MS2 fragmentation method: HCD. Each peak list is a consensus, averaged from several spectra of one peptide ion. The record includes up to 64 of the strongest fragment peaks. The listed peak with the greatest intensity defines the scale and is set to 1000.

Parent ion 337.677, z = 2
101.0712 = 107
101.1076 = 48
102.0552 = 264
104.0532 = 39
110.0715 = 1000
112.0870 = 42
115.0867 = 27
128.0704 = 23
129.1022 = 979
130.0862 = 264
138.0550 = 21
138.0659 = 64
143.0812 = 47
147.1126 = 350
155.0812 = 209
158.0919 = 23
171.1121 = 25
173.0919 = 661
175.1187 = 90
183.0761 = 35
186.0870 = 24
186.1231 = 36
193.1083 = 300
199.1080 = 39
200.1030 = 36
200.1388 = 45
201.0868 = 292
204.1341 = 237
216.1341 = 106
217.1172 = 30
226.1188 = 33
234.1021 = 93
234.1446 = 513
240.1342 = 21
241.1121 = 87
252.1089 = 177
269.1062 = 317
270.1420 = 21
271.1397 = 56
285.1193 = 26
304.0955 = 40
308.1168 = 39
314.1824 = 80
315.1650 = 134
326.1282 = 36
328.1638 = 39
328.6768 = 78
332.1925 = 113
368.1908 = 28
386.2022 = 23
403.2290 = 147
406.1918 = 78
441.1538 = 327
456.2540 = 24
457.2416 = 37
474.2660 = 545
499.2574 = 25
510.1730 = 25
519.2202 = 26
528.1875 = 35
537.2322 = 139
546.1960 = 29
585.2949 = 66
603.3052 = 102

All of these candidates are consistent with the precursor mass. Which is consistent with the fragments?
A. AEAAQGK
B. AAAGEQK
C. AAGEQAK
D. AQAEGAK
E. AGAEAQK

A
Matches among the b and y ions: 7 for A, 4 for B, 4 for C, 4 for D and 3 for E.

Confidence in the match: 99%
Peak assignments: 129.1022 = y1-H2O, 173.0919 = a2, 474.2660 = y5, 147.1126 = y1, 201.0868 = b2, 102.0552 = E immonium, 130.0862 = y1-NH3, 204.1341 = y2, 403.2290 = y4, 315.1650 = y3-NH3, 332.1925 = y3, 101.0712 = Q immonium, 603.3052 = y6, 314.1824 = y3-H2O, 585.2949 = y6-H2O, 271.1397 = internal AAQ, 101.1076 = K immonium, 328.1638 = internal AAQG, 457.2416 = y5-NH3, 186.1231 = y2-H2O, 183.0761 = b2-H2O, 386.2022 = y4-NH3